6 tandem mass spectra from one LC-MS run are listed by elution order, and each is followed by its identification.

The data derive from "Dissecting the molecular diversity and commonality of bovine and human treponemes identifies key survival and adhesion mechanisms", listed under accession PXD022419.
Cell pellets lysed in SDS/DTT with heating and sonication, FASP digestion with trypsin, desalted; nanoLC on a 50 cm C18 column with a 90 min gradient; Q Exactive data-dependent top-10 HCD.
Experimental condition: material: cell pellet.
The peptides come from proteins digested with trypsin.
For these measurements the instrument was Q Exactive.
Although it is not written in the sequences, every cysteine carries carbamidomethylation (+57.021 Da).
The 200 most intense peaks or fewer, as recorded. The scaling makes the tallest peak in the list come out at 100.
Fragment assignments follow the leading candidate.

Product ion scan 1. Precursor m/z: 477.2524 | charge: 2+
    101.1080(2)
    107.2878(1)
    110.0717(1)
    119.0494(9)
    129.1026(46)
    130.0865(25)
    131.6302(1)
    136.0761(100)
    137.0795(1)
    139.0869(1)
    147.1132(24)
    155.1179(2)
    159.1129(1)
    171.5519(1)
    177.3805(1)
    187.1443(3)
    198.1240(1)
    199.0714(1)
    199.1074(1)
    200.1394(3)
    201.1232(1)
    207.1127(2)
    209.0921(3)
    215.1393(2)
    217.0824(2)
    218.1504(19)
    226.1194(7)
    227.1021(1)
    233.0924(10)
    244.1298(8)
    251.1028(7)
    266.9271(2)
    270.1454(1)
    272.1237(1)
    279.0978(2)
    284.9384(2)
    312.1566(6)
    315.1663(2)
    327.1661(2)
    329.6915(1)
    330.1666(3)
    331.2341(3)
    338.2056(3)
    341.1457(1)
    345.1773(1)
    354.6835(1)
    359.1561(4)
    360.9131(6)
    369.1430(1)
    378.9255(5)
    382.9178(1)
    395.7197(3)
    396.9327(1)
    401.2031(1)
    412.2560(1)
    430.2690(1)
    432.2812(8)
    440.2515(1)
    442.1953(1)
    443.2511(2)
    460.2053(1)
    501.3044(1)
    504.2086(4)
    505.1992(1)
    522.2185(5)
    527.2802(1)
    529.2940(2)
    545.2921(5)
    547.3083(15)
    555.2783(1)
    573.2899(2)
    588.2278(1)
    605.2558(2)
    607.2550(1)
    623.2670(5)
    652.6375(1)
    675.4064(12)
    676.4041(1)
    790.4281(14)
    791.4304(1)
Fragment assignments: 101.11 -> imm. K, 129.10 -> y1-H2O, 130.09 -> y1-NH3, 136.08 -> imm. Y, 137.08 -> imm. Y isotope, 147.11 -> y1, 187.14 -> int TI-CO, 199.07 -> int DT-H2O, 200.14 -> y2-H2O, 201.12 -> y2-NH3, 215.14 -> int TI, 217.08 -> int DT, 218.15 -> y2, 244.13 -> int DK, 251.10 -> a2, 279.10 -> b2, 312.16 -> int DTI-H2O, 327.17 -> int KDT-H2O, 329.69 -> y6-NH3++, 330.17 -> int DTI, 331.23 -> y3, 338.21 -> y6++, 345.18 -> int KDT, 359.16 -> int DKD, 395.72 -> y7++, 401.20 -> int DTIA, 432.28 -> y4, 460.21 -> int DKDT, 504.21 -> b4-H2O, 522.22 -> b4, 529.29 -> y5-H2O, 547.31 -> y5, 605.26 -> b5-H2O, 623.27 -> b5, 675.41 -> y6, 676.40 -> y6 isotope, 790.43 -> y7, 791.43 -> y7 isotope
Putative peptide: YDKDTIAK [confident, 99%]
Monoisotopic mass: 952.4866 Da
Precursor mass error: +3.9 ppm
Backbone bonds with an ion: 7 of 7
Protein match: Outer membrane protein beta-barrel domain-containing protein (HMPREF9195_01888, A0AA87NTM2)
Precursor neutral mass: 952.490 Da

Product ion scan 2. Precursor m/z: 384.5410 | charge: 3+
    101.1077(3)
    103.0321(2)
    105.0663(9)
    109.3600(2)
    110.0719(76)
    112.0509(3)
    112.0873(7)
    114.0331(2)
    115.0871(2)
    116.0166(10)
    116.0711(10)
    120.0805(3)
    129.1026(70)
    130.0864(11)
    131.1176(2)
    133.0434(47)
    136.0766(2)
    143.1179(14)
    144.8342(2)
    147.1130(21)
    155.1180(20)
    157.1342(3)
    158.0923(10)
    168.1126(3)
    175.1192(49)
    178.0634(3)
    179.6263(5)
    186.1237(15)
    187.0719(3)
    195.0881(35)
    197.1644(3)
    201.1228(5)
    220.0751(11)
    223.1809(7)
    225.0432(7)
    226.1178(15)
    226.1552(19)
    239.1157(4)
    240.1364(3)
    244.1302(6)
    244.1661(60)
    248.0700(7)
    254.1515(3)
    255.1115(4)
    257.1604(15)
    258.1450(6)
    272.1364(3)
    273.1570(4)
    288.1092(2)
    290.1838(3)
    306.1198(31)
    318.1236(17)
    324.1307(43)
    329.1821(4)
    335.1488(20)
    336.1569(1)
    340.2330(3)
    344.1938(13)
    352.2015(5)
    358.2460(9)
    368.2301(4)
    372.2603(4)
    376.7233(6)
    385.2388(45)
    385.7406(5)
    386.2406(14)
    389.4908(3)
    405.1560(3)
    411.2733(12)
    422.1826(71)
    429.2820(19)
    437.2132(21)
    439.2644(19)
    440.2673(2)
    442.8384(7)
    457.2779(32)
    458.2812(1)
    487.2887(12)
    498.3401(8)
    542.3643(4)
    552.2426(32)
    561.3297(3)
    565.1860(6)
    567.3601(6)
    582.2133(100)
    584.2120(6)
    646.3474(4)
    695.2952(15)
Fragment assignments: 101.11 -> imm. K, 110.07 -> imm. H, 129.10 -> y1-H2O, 130.09 -> y1-NH3, 147.11 -> y1, 195.09 -> b2, 226.16 -> y2-H2O, 244.17 -> y2, 306.12 -> b3-H2O, 324.13 -> b3, 372.26 -> y3, 437.21 -> b4, 487.29 -> y4, 552.24 -> b5
Putative peptide: HGELDLDKPK [confident, 99%]
Monoisotopic mass: 1150.5982 Da
Precursor mass error: +2.5 ppm
Backbone bonds with an ion: 8 of 9
Protein match: Alpha-2-macroglobulin domain-containing protein (HMPREF9195_01660, A0AA87NR55)
Precursor neutral mass: 1150.601 Da
Likely also present: KGSIALCSCR, 3+, precursor 384.53. Ions: 175.12 -> y1, 186.12 -> b2, 273.16 -> b3, 335.15 -> y2, 386.24 -> b4, 422.18 -> y3, 457.28 -> b5, 582.21 -> y4, 695.30 -> y5

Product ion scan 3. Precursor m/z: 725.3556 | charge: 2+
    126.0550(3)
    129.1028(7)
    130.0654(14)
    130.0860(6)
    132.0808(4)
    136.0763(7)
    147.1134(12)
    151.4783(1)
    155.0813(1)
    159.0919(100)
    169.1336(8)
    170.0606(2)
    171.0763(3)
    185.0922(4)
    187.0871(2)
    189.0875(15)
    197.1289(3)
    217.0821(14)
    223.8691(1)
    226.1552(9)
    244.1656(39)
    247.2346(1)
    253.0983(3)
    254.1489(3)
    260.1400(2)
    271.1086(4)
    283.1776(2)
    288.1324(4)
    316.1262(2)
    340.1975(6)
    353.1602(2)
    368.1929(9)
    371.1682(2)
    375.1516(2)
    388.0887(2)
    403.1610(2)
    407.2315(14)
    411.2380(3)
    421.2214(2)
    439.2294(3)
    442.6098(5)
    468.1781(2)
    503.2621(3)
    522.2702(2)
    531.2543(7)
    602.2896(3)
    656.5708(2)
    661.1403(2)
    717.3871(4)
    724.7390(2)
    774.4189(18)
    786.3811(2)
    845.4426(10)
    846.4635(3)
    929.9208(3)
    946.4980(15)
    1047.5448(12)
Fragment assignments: 129.10 -> y1-H2O, 130.09 -> y1-NH3, 136.08 -> imm. Y, 147.11 -> y1, 155.08 -> int GP, 159.09 -> imm. W, 169.13 -> int PV-CO, 189.09 -> a2, 197.13 -> int PV, 217.08 -> b2, 226.16 -> y2-H2O, 244.17 -> y2, 254.15 -> int GPV, 260.14 -> int WT-CO, 288.13 -> int WT, 403.16 -> b3, 407.23 -> y3, 717.39 -> y7, 774.42 -> y8, 845.44 -> y9, 946.50 -> y10, 1047.54 -> y11
Putative peptide: SEWTTAGGGPVYPK [confident, 99%]
Monoisotopic mass: 1448.6936 Da
Precursor mass error: +2.1 ppm
Backbone bonds with an ion: 9 of 13
Protein match: Ig-like domain-containing protein (HMPREF9195_00510, A0AA87TFS6)
Precursor neutral mass: 1448.697 Da

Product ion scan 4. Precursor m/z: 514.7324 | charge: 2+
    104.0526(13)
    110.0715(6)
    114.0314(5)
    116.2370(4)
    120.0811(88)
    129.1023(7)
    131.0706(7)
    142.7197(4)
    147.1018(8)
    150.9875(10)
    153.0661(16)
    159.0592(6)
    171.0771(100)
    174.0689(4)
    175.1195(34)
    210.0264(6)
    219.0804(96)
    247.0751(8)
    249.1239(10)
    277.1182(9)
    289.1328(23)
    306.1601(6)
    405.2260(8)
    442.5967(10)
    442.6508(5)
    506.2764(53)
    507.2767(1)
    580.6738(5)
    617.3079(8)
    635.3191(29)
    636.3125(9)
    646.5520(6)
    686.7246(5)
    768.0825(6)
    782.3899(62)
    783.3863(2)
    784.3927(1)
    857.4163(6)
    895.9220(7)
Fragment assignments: 104.05 -> imm. M, 120.08 -> imm. F, 175.12 -> y1, 219.08 -> a2, 247.08 -> b2, 249.12 -> int FE-CO, 277.12 -> int FE, 289.13 -> y2-NH3, 306.16 -> y2, 405.23 -> y3, 506.28 -> y4, 507.28 -> y4 isotope, 617.31 -> y5-H2O, 635.32 -> y5, 782.39 -> y6, 783.39 -> y6 isotope, 784.39 -> y6 2nd isotope
Putative peptide: DMFETVMR [confident, 99%]
Monoisotopic mass: 1027.4467 Da
Precursor mass error: +3.5 ppm
Backbone bonds with an ion: 6 of 7
Protein match: HEAT repeat domain-containing protein (HMPREF9195_01524, A0AA87NPX7)
Precursor neutral mass: 1027.450 Da

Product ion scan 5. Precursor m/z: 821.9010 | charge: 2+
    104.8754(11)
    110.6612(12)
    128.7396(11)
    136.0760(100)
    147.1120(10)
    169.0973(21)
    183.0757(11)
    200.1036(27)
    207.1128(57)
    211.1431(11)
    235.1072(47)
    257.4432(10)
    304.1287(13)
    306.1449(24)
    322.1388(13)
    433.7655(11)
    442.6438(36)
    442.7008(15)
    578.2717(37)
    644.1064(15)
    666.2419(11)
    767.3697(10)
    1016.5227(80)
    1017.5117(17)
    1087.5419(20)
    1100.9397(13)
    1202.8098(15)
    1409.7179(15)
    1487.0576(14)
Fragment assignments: 136.08 -> imm. Y, 169.10 -> int AP, 207.11 -> a2, 211.14 -> int PL, 235.11 -> b2, 304.13 -> int YAS-H2O, 306.14 -> b3, 322.14 -> int YAS, 578.27 -> y5, 1016.52 -> y9, 1087.54 -> y10
Putative peptide: AYASYAPLLDQMSGR [fairly confident, 90%]
Monoisotopic mass: 1641.7821 Da
Precursor mass error: +3.3 ppm
Backbone bonds with an ion: 5 of 14
Protein match: Restriction endonuclease type IV Mrr domain-containing protein (HMPREF9195_00396, A0AA87TFM8)
Precursor neutral mass: 1641.787 Da

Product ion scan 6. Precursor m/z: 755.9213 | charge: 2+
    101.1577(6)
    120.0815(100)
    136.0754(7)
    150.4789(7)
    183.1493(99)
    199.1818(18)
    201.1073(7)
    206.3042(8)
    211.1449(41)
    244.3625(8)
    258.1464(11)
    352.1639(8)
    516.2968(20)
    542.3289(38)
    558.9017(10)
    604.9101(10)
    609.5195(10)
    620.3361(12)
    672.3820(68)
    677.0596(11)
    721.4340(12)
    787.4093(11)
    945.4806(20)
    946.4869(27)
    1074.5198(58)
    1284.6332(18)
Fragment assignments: 199.18 -> a2, 516.30 -> y4, 672.38 -> y6, 787.41 -> y7, 945.48 -> y9, 1074.52 -> y10
Putative peptide: LIPIESADGVPMLR [fairly confident, 90%]
Monoisotopic mass: 1509.8225 Da
Precursor mass error: +3.7 ppm
Backbone bonds with an ion: 5 of 13
Protein match: Uncharacterized protein (HMPREF9195_00637, A0AA87NS27)
Precursor neutral mass: 1509.828 Da